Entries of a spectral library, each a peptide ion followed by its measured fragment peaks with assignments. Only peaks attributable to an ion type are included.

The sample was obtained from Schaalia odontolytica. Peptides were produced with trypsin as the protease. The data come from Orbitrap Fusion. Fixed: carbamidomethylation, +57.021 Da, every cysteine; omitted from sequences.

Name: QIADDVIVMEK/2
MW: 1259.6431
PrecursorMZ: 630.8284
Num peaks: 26
129.1014 9 y1-H2O
147.1121 7 y1
185.1637 13 internal VI-CO
213.1588 6 internal VI
224.1376 7 b2-H2O
225.1243 5 b2-NH3
242.1492 6 b2
258.1452 8 y2-H2O
276.1551 8 y2
296.1596 5 b3-NH3
302.0973 8 internal ADD
401.1639 5 internal ADDV
407.1948 29 y3
488.2477 6 y4-H2O
506.2654 30 y4
525.2298 6 b5-H2O
526.2184 10 b5-NH3
619.3502 30 y5
624.2989 9 b6-H2O
625.2829 8 b6-NH3
718.4178 17 y6
737.3842 12 b7-H2O
833.4404 28 y7
836.4595 25 b8-H2O
948.4686 40 y8
1019.5030 100 y9
Certainty: very strong

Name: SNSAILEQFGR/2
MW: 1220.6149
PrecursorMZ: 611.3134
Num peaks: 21
120.0808 4 immonium F
175.1191 5 y1
185.0559 2 b2-NH3
202.0820 13 b2
232.1401 3 y2
271.1032 11 b3-H2O
272.1590 3 internal SAI
289.1140 6 b3
342.1400 13 b4-H2O
343.1229 6 b4-NH3
360.1509 7 b4
379.2080 4 y3
455.2238 2 b5-H2O
456.2066 2 b5-NH3
473.2357 3 b5
507.2669 14 y4
636.3098 38 y5
749.3934 100 y6
862.4770 66 y7
933.5126 32 y8
1020.5449 45 y9
Certainty: very strong

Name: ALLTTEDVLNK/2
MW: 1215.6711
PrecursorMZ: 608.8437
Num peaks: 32
129.1021 3 y1-H2O
130.0860 1 y1-NH3
147.1125 2 y1
157.1334 34 a2
185.1283 30 b2
187.1438 4 internal LT-CO
199.1803 2 internal LL-CO
215.1385 6 internal LT
227.1752 1 internal LL
244.1301 2 y2-NH3
261.1552 10 y2
298.2109 6 b3
346.1237 2 internal TED
357.2137 1 y3-NH3
374.2393 12 y3
381.2484 2 b4-H2O
399.2624 3 b4
445.1915 3 internal TEDV
447.1707 4 internal TTED
473.3074 9 y4
482.2964 1 b5-H2O
588.3343 11 y5
699.3685 2 y6-H2O
717.3764 18 y6
800.4178 3 y7-H2O
818.4250 55 y7
901.4661 4 y8-H2O
902.4487 4 y8-NH3
919.4722 100 y8
1014.5427 19 y9-H2O
1032.5558 64 y9
1127.6323 4 y10-H2O
Certainty: very strong

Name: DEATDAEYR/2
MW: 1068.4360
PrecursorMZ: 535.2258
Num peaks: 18
136.0754 2 immonium Y
159.0762 7 internal DA-CO
173.0917 3 internal AT
175.1186 4 y1
187.0711 2 internal DA
217.0816 33 a2
245.0763 37 b2
316.1122 8 b3
338.1813 13 y2
417.1624 2 b4
467.2253 7 y3
538.2612 33 y4
635.2767 2 y5-H2O
653.2882 42 y5
736.3272 3 y6-H2O
754.3355 51 y6
807.3600 23 y7-H2O
825.3727 100 y7
Certainty: very strong